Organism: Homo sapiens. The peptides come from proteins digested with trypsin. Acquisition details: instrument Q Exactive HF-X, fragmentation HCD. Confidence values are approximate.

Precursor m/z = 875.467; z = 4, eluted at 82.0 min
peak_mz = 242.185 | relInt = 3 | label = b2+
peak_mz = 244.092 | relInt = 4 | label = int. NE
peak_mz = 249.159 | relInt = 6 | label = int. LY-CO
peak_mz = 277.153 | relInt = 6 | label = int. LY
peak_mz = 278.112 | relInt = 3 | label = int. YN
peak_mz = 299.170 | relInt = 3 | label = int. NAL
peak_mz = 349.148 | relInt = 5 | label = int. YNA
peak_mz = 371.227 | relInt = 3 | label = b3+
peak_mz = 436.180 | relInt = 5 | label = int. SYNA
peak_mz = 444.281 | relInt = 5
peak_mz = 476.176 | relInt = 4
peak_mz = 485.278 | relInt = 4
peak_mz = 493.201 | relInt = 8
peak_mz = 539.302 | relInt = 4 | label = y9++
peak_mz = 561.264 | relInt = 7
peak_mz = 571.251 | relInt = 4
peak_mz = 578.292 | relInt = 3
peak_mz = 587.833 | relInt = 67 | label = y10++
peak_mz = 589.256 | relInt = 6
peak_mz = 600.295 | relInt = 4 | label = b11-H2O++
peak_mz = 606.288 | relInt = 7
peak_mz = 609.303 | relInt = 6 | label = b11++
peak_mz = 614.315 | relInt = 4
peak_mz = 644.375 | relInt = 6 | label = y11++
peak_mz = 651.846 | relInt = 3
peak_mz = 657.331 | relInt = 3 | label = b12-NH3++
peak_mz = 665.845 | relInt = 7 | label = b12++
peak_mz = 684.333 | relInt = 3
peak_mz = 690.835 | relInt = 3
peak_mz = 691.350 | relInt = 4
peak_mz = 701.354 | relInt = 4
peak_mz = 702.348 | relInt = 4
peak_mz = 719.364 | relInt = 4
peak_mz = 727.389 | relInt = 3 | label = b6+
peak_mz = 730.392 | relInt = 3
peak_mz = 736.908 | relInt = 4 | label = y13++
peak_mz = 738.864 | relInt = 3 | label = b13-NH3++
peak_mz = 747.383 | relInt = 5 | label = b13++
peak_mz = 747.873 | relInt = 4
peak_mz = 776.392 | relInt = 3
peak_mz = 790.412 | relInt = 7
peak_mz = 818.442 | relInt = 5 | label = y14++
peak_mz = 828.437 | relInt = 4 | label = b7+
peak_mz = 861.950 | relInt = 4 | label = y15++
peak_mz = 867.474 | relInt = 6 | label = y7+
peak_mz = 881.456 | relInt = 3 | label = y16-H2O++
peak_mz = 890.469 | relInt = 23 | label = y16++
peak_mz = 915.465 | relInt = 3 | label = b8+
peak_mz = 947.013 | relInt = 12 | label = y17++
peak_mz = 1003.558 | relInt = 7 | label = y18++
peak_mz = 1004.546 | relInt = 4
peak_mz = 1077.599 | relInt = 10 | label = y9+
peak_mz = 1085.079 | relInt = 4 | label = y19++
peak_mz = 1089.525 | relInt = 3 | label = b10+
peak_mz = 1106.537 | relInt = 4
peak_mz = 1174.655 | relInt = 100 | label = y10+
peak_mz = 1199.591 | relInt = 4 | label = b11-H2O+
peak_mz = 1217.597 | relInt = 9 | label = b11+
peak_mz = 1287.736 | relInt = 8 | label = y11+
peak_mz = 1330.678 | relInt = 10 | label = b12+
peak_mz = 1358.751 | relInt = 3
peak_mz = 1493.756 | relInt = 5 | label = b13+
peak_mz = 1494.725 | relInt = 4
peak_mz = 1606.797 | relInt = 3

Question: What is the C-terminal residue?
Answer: R, that is, arginine.

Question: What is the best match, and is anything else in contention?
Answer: IKEINETSSSQLYLLGSYNALPPLHEALLER (99%)

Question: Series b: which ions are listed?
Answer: b2, b3, b6, b7, b8, b10, b11, b12 and b13.

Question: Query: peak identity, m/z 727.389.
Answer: Identity of m/z 727.389: b6+ - the first 6 residues (IKEINE), charge 1+.

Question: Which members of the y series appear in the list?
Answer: y7, y9, y10, y11, y13, y14, y15, y16, y17, y18 and y19.